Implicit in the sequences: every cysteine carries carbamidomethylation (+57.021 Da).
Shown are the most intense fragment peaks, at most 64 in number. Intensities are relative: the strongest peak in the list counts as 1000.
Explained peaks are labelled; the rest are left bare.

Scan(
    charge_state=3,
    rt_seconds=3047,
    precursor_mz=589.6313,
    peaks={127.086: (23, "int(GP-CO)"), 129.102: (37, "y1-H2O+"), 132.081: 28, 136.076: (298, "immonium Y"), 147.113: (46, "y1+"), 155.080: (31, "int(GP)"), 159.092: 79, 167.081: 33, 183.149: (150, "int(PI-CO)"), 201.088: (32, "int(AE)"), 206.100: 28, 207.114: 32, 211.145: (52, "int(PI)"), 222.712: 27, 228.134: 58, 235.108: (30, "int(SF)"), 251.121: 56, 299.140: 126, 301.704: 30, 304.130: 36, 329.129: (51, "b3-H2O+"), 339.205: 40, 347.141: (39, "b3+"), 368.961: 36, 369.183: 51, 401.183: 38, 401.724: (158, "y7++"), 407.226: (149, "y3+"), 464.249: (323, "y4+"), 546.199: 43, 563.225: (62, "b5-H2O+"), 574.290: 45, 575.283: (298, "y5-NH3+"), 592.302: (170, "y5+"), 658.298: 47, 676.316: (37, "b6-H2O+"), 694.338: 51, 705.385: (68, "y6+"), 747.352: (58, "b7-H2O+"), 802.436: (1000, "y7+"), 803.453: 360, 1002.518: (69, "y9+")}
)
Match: QMSFSLAAEPIQGPYK
Confidence in the match: confident, 99%
Modifications: none | Theoretical neutral mass: 1765.8709 Da | Precursor error: +0.7 ppm | Intensity explained: 72% | Bond coverage: 8 of 15 | Precursor neutral mass: 1765.872 Da

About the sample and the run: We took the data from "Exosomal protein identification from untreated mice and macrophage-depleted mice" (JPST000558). Taxon: Mus musculus. The study asks which proteins on plasma-derived exosomes may relate to exosome clearance, which is delayed in mice lacking macrophages. Exosomes from the plasma of macrophage-depleted mice and of untreated control mice were compared by proteomics, with three samples per group. Sample details: material: plasma-derived exosomes; treatment: macrophage depletion. The proteins had been digested by trypsin. Instrument of acquisition: Q Exactive.